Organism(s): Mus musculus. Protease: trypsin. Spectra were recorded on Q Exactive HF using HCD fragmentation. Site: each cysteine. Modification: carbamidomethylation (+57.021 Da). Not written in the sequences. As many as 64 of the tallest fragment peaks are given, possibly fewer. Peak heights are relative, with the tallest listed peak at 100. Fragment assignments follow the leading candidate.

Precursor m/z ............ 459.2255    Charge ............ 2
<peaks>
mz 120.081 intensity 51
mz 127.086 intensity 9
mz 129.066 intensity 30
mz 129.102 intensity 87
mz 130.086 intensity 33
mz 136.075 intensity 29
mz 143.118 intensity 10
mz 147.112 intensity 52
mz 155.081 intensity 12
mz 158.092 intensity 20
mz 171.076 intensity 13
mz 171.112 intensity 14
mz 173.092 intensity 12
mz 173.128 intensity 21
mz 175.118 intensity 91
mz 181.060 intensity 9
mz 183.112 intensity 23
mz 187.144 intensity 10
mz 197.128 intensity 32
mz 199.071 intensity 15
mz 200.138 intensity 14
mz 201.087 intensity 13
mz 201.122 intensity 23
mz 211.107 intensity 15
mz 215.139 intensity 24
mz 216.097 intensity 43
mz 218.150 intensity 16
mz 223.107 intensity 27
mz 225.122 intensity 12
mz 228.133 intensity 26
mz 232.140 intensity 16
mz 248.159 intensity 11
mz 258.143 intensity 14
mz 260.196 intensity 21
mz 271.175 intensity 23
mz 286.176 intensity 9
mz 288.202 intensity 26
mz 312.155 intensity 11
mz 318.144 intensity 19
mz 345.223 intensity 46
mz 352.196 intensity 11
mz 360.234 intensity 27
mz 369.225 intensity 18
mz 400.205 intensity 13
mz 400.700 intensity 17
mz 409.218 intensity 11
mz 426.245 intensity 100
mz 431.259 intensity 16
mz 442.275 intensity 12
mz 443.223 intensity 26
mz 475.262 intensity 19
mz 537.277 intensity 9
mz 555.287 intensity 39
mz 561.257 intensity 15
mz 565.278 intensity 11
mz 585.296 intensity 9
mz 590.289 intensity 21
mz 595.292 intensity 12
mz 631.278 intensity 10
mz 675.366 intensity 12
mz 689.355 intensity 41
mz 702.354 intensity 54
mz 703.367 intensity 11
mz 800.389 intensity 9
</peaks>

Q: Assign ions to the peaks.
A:
| m/z | ion |
|---|---|
| 175.118 | y1 +R |
| 369.225 | y3 +PP |
| 426.245 | y4 +G |
| 555.287 | y5 +E |
| 702.354 | y6 +F |
| 216.097 | b2 +TN |
| 158.092 | y1-NH3 |
| 352.196 | y3-NH3 |
| 409.218 | y4-NH3 |
| 537.277 | y5-H2O |
| 199.071 | b2-NH3 |
| 120.081 | imm F |

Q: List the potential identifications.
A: TNFEGPPR
Confidence in the match: firm